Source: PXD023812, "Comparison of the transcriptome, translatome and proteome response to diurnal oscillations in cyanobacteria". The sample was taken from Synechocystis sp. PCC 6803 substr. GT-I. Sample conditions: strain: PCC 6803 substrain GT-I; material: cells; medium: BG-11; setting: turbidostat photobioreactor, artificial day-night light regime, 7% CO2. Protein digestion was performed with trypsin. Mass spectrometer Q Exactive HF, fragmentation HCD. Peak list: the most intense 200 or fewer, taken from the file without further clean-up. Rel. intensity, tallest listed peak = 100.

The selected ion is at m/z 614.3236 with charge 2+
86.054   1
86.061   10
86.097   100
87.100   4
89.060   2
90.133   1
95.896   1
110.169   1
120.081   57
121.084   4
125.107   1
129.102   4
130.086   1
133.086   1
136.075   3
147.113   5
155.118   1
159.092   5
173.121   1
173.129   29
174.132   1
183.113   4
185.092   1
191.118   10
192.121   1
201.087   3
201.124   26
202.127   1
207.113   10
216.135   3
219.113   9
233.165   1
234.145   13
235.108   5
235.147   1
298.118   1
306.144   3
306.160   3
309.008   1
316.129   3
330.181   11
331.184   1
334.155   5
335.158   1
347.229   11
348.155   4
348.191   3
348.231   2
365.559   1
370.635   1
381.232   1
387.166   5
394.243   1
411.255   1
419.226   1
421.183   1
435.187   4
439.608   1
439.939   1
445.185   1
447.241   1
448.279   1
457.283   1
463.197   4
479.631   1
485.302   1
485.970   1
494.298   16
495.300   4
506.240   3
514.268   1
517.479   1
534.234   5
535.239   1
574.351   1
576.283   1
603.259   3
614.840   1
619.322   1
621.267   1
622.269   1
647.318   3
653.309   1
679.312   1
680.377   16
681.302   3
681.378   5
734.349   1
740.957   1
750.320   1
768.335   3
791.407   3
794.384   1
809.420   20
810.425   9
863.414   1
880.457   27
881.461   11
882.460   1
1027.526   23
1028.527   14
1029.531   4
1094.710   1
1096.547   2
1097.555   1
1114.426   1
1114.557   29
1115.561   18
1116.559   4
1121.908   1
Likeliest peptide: ISFAEWFLSK [0.99]
PTMs: none; Chemical formula: C61H86N12O15; Theoretical neutral mass: 1226.6336 Da; Share of listed intensity explained: 90%; Bond coverage: 9 of 9; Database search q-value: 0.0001; Protein: Zeta-carotene desaturase (crtQ, P74306); Position in protein: 155-164; Order taken from the database: none
Explained peaks:
mz,ion
86.097,imm. L/I
87.100,imm. L/I M+1
120.081,imm. F
121.084,imm. F M+1
129.102,y1-H2O
130.086,y1-NH3
147.113,y1
159.092,imm. W
173.129,a2
174.132,a2 M+1
183.113,b2-H2O
191.118,internal-FA-CO
192.121,internal-FA-CO M+1
201.087,internal-AE
201.124,b2
202.127,b2 M+1
207.113,internal-SF-CO
216.135,y2-H2O
219.113,internal-FA
234.145,y2
235.108,internal-SF
235.147,y2 M+1
298.118,internal-EW-H2O
306.144,internal-SFA
306.160,internal-WF-CO
316.129,internal-EW
330.181,b3-H2O
331.184,b3-H2O M+1
334.155,internal-WF
335.158,internal-WF M+1
347.229,y3
348.155,internal-FAE
348.191,b3
348.231,y3 M+1
387.166,internal-AEW
419.226,b4
435.187,internal-SFAE
445.185,internal-EWF-H2O
447.241,internal-WFL
463.197,internal-EWF
494.298,y4
495.300,y4 M+1
514.268,y8 2+
534.234,internal-FAEW
535.239,internal-FAEW M+1
576.283,internal-EWFL
680.377,y5
681.378,y5 M+1
734.349,b6
791.407,y6-H2O
809.420,y6
810.425,y6 M+1
863.414,b7-H2O
880.457,y7
881.461,y7 M+1
882.460,y7 M+2
1027.526,y8
1028.527,y8 M+1
1029.531,y8 M+2
1096.547,y9-H2O
1097.555,y9-H2O M+1
1114.557,y9
1115.561,y9 M+1
1116.559,y9 M+2